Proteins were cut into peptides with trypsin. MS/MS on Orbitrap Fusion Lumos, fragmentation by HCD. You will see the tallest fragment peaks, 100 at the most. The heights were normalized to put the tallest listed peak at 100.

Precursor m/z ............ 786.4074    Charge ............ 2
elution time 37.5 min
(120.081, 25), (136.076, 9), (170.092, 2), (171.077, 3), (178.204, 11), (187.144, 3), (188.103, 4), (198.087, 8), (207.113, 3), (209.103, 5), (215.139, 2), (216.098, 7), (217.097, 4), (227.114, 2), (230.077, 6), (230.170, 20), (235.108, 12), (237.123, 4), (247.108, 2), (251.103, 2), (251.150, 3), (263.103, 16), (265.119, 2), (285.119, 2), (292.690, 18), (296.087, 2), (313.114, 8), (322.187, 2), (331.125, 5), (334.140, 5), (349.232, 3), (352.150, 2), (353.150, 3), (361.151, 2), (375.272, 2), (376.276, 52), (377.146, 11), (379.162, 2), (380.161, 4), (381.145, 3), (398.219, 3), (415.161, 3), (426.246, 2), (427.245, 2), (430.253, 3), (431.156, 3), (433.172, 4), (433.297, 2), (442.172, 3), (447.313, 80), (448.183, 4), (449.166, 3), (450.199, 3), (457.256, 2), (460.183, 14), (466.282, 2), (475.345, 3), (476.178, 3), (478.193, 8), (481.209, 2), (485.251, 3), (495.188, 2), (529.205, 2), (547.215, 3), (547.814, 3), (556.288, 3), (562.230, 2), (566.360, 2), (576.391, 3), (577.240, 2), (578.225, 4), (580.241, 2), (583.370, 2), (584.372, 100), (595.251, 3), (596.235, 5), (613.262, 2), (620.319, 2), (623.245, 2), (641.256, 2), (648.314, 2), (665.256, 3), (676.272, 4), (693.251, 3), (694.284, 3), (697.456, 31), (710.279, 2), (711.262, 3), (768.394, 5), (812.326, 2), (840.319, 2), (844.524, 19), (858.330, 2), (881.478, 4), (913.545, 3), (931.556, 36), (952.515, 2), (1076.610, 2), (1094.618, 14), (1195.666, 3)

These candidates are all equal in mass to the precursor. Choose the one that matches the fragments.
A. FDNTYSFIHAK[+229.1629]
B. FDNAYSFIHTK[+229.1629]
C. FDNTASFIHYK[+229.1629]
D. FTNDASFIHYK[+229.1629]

The answer is A.

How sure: 99%
Fragment matches:
120.081	F immonium
136.076	Y immonium
188.103	internal NT-28
198.087	internal NT-18
209.103	internal HA
216.098	internal NT
230.077	internal DN
230.170	cleaved tag
235.108	a2
237.123	internal TY-28
247.108	internal TY-18
251.103	internal YS
251.150	internal IH
263.103	b2
265.119	internal TY
313.114	internal DNT-18
322.187	internal IHA
331.125	internal DNT
334.140	internal TYS-18
352.150	internal TYS
361.151	internal NTY-18
376.276	y1
377.146	b3
379.162	internal NTY
398.219	internal FIH
447.313	y2
450.199	a4
460.183	b4-18
466.282	y6^2
478.193	b4
485.251	internal SFIH
547.814	y7^2
566.360	y3-18
584.372	y3
613.262	a5
623.245	b5-18
641.256	b5
697.456	y4
710.279	b6-18
711.262	b6-17
844.524	y5
858.330	b7-17
913.545	y6-18
931.556	y6
1076.610	y7-18
1094.618	y7
1195.666	y8